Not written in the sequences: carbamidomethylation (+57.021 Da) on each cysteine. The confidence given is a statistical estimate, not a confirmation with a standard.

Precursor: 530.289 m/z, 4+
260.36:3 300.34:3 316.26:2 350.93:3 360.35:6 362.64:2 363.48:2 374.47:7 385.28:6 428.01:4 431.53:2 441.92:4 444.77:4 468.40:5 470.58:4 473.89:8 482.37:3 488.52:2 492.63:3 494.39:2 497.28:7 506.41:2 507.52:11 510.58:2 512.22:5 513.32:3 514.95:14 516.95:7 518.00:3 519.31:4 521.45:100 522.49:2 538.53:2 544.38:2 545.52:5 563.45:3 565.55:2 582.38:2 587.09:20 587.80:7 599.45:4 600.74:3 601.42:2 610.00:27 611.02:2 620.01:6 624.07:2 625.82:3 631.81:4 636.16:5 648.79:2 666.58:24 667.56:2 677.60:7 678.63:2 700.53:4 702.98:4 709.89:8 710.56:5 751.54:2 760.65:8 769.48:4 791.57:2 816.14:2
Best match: DKILETSLENLDLDPFKK
Confidence in the match: 0.99
Calculated mass: 2117.1256 Da
Bond coverage: 5 of 17
Residues whose order the peaks leave open: D1-E5, E9-D14, P15-K18
Peak annotations: y13+++ = 507.52 | y4 = 519.31 | b5 = 599.45 | y10++ = 610.00 | y11++ = 666.58 | b6 = 700.53 | y12++ = 709.89

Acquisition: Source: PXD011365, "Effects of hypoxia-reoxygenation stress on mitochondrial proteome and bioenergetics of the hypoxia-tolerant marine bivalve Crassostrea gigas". The sample was taken from Magallana gigas. Peptides were generated by digestion with trypsin. Fragment masses are of low resolution, good to about 0.5 m/z.